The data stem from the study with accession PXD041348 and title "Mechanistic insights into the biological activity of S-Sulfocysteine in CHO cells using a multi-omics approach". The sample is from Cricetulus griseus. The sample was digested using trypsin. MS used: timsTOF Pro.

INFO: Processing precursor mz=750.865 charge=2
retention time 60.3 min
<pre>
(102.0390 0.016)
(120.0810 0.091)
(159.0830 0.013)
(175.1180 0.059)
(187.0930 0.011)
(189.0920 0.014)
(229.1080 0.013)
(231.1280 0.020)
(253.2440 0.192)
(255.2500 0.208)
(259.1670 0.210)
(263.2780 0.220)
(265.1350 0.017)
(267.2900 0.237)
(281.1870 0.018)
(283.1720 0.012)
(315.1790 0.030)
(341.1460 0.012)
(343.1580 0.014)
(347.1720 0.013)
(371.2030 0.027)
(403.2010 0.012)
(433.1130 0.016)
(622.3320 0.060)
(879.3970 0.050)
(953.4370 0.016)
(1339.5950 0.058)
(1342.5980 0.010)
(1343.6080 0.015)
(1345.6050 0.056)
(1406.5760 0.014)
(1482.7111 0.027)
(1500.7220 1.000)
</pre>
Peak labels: 120.0810 is Imm-F, 175.1180 is y1, 371.2030 is y3-NH3, 622.3320 is y5, 879.3970 is b6, 953.4370 is y8, 1500.7220 is p
Match: [TMTpro]-GGESEDFSNVR
Confidence in the match: 90%
Chemical formula: C56[13C]7H98N16[15N]2O24
Calculated mass: 1499.7177 Da
Backbone bonds with an ion: 3 of 10
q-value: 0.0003
Precursor neutral mass: 1499.715 Da
Residues whose order the peaks leave open: G1-E3, S4-D6, F7-V10